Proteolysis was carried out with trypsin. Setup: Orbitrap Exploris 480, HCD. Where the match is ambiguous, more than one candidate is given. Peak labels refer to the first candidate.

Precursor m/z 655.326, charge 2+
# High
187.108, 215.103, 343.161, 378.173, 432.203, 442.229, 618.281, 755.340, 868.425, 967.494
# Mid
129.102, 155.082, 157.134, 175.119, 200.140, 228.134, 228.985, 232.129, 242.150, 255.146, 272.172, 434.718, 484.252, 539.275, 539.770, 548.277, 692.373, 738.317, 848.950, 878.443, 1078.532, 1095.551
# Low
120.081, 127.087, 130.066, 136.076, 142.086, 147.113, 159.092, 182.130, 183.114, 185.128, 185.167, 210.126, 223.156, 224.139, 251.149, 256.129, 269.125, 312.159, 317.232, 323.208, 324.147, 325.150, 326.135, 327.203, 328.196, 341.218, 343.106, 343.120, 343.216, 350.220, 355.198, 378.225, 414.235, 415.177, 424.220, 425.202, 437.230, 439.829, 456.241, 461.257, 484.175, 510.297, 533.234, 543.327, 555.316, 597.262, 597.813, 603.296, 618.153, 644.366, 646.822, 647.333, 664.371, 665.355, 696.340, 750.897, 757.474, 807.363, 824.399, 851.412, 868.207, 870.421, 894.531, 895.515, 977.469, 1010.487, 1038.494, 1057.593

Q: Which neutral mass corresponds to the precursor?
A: 1308.637 Da, obtained as 2 × (m/z − 1.00728).

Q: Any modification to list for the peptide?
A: Yes, it bears carbamidomethylation on C8.

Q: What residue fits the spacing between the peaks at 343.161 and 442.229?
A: Observed difference: 99.068. Matching residue: valine (V). Residue mass: 99.068.

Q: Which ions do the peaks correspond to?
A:
175.119  y1
272.172  y2
432.203  y3
618.281  y4
755.340  y5
378.173  y5(2+)
868.425  y6
434.718  y6(2+)
967.494  y7
484.252  y7(2+)
1095.551  y8
548.277  y8(2+)
597.813  y9(2+)
215.103  b2
343.161  b3
442.229  b4
555.316  b5
692.373  b6
255.146  y2-NH3
415.177  y3-NH3
738.317  y5-NH3
1078.532  y8-NH3
539.770  y8-NH3(2+)
325.150  b3-H2O
326.135  b3-NH3
424.220  b4-H2O
425.202  b4-NH3
187.108  a2
414.235  a4
200.140  internal VQ-CO
223.156  internal LH-CO
228.134  internal VQ
251.149  internal LH
324.147  internal HW
327.203  internal VQV
341.218  internal QVL
350.220  internal VLH
437.230  internal LHW
484.175  internal HWC[+57.0215]
597.262  internal LHWC[+57.0215]
159.092  immonium W

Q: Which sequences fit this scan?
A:
* DVQVLHWC[+57.0215]PR | confident, 99%